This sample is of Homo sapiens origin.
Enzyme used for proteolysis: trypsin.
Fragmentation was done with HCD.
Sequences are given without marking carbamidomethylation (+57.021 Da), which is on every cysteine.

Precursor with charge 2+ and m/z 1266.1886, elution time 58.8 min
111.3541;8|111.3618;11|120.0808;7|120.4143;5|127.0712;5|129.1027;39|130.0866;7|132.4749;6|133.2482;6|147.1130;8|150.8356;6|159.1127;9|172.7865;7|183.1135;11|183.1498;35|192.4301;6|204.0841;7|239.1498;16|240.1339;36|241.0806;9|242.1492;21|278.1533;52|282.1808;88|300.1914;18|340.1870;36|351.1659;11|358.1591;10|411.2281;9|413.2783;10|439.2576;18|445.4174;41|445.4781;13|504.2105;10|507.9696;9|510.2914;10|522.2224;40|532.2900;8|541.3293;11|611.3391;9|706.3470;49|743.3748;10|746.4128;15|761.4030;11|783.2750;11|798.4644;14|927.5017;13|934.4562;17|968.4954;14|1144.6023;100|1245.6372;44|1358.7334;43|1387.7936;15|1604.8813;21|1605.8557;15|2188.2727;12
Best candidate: ISVIQKEEFVLTPIEVAIEDMK
Est. probability: 0.99
Alternative assignments: none found
Modifications: none
Chemical formula: C115H191N25O36S
Monoisotopic mass: 2530.3604 Da
Precursor error: +0.9 ppm
Order not shown by the fragments: I1-V3, K6-E7, F9-V10, P13-I14, E15-V16, A17-I18, E19-D20
Ion assignments: 120.0808 is imm(F), 129.1027 is y1-H2O, 130.0866 is y1-NH3, 147.1130 is y1, 183.1135 is b2-H2O, 242.1492 is int IQ, 278.1533 is y2, 282.1808 is b3-H2O, 300.1914 is b3, 340.1870 is int PIE, 358.1591 is int IED, 413.2783 is b4, 439.2576 is int PIEV, 504.2105 is y4-H2O, 510.2914 is int PIEVA, 522.2224 is y4, 541.3293 is b5, 706.3470 is y6, 798.4644 is b7, 927.5017 is b8, 934.4562 is y8, 1144.6023 is y10, 1245.6372 is y11, 1358.7334 is y12, 1387.7936 is b12, 1604.8813 is y14